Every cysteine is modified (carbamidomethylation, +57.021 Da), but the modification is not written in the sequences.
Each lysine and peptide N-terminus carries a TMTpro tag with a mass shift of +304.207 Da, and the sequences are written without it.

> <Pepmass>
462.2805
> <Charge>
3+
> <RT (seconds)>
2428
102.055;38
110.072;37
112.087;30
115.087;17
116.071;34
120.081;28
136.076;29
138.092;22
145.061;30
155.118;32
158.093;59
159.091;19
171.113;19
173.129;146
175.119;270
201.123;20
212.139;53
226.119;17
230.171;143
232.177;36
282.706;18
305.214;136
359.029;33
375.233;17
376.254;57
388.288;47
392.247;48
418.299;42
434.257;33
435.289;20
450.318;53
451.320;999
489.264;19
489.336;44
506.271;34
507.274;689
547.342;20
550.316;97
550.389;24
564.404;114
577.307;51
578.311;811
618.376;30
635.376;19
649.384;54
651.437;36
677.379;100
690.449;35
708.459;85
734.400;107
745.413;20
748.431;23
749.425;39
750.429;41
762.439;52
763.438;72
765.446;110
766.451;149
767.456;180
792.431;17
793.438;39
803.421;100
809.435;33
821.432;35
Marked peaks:
145.061: GS internal
171.113: AV internal
173.129: SI-CO internal
201.123: SI internal
282.706: y2²⁺
305.214: whole tag
392.247: b1
451.320: y1
489.264: b2-H2O
507.274: b2
550.316: a3
564.404: y2
578.311: b3
649.384: a4
651.437: y3
677.379: b4
690.449: y4-H2O
708.459: y4
734.400: b5
793.438: a6
803.421: b6-H2O
821.432: b6
Matches: {"SDAVGSIK": 0.99}
Mass error: -1.6 ppm; Cleavages seen: 7 of 7; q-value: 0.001; Protein: T-complex protein 1 subunit theta (CCT8, Q94K05); Protein's organism: Arabidopsis thaliana; Observed mass: 1383.820 Da

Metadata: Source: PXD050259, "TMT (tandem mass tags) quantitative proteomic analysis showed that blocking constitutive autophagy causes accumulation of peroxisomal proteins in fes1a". Origin (species): Arabidopsis thaliana. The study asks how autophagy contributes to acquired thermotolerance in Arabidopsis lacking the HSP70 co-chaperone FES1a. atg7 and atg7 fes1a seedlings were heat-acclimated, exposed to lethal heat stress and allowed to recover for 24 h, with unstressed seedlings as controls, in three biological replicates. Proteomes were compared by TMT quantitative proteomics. Conditions of this sample: material: seedlings; medium: MS solid medium. Proteolytic enzyme: trypsin. Instrument used: Q Exactive HF. Fragmentation used: HCD.